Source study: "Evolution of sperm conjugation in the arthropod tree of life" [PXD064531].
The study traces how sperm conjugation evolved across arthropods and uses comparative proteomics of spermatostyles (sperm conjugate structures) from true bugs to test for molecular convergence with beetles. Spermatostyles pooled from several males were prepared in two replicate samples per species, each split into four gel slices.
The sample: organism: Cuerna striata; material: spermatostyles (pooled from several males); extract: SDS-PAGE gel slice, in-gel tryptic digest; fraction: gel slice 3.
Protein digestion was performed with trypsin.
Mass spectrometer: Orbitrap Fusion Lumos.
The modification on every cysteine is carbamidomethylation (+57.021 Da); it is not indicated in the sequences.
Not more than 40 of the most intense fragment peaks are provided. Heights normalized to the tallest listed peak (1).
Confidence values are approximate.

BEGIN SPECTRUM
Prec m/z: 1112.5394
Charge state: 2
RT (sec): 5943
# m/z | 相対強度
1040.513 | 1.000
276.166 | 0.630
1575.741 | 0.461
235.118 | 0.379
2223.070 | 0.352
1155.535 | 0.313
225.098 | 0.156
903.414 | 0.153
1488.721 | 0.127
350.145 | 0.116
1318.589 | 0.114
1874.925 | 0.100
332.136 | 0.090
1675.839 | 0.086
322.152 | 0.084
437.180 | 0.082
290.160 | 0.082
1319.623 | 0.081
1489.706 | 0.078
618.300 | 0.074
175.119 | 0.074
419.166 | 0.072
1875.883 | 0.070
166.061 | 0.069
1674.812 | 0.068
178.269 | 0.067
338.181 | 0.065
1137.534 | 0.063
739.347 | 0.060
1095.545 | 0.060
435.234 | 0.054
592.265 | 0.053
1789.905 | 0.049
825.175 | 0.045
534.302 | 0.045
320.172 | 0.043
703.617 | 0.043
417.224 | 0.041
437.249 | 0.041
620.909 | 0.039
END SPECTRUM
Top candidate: DPHSLVSGLYN[Deamidated]GQVAFFDTR 99%
Modified residues: deamidation on N11 | Chemical formula: C100H146N26O32 | Calculated mass: 2223.0596 Da | Share of listed intensity explained: 75% | Bond coverage: 10 of 19 | Precursor neutral mass: 2223.064 Da | Residues the ladder does not order: D1-H3, G8-L9, G12-D18
Matched peaks: y1 (175.119) | y2 (276.166) | y9 (1040.513) | y10 (1155.535) | y11 (1318.589) | y13 (1488.721) | y14 (1575.741) | y15 (1674.812) | y17 (1874.925) | b3 (350.145) | b4 (437.180) | y6-NH3 (739.347) | y10-H2O (1137.534) | b3-H2O (332.136) | b4-H2O (419.166) | a3 (322.152) | internal HS (225.098) | internal PH (235.118) | internal HSL-H2O (320.172) | internal HSL (338.181) | internal PHSL (435.234) | internal HSLV (437.249) | internal PHSLV (534.302)